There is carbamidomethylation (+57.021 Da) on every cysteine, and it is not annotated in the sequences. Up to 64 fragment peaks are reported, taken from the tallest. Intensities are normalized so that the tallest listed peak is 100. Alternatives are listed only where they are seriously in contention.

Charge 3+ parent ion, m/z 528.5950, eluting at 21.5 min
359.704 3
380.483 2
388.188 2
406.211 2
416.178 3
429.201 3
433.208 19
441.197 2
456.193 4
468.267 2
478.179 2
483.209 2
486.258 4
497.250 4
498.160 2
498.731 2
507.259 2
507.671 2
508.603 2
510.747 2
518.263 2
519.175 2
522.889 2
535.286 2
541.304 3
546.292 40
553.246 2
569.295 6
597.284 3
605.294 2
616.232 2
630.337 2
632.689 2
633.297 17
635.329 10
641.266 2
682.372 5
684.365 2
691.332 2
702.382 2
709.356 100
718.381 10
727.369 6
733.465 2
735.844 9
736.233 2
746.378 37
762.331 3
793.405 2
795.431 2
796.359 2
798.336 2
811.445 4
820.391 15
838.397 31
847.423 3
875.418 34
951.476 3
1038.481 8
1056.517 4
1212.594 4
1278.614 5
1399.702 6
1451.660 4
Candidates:
* LKEDM[Oxidation]LEYLEER [99%]
Calculated mass: 1582.7549 Da
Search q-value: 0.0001
Annotation:
- 709.356: y5
- 546.292: y4
- 746.378: b6
- 875.418: b7
- 838.397: y6
- 433.208: y3
- 633.297: b5
- 820.391: y6-H2O
- 718.381: a6
- 735.844: y11^2
- 1038.481: b8
- 569.295: b5-CH4SO
- 486.258: b4
- 951.476: y7
- 416.178: y3-NH3
- 429.201: b7-H2O^2
- 847.423: a7
- 691.332: y5-H2O
- 605.294: a5
- 507.259: precursor-CH4SO^3
- 510.747: b8-H2O^2

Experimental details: The analysed material came from Phytophthora nicotianae. Sample details: material: zoospore flagella membrane fraction; time: zoospore stage; medium: V8 liquid medium, then 2% water agar for 7 days, zoospores released in water; extract: membrane-enriched (Mem-PER), SDS-PAGE gel band in-gel tryptic digest. Proteins were cut into peptides with trypsin. These spectra were measured on timsTOF Pro.